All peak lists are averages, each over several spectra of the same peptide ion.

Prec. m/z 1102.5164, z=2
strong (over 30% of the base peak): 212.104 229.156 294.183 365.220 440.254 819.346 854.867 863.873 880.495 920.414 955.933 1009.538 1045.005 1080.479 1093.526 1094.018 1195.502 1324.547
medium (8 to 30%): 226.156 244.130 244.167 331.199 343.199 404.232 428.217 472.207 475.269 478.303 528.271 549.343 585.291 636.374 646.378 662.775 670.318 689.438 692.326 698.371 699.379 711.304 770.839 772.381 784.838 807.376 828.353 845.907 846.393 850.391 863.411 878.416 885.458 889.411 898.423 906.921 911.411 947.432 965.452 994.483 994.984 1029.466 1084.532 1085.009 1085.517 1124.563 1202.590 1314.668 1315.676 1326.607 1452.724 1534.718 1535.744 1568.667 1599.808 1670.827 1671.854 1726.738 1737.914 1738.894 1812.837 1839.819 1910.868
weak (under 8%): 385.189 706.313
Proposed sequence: DTPAERHASDDEPFSALAFK, high
Modified residues: none; Elemental formula: C96H142N26O34; Matched intensity: 55%; Backbone bonds with an ion: 16 of 19; Protein's organism: Escherichia coli
Interpreted peaks:
y2 294.183
y3 365.220
y4 478.303
y5 549.343
y6 636.374
y8 880.495
y9 1009.538
y10 1124.563
y14 1534.718
y18++ 994.483
y19++ 1045.005
b6 670.318
b7 807.376
b8 878.416
b9 965.452
b10 1080.479
b11 1195.502
b12 1324.547
b12++ 662.775
b13++ 711.304
b14 1568.667
b14++ 784.838
b15++ 828.353
b16 1726.738
b16++ 863.873
b17 1839.819
b17++ 920.414
b18 1910.868
b18++ 955.933
b19++ 1029.466
b9-H2O 947.432
b15-H2O++ 819.346
b16-H2O++ 854.867
b17-H2O++ 911.411
int. SALA 343.199
y18++ isotope 994.984
y14 isotope 1535.744

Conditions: Taxon: Escherichia coli. Precursors were fragmented using HCD.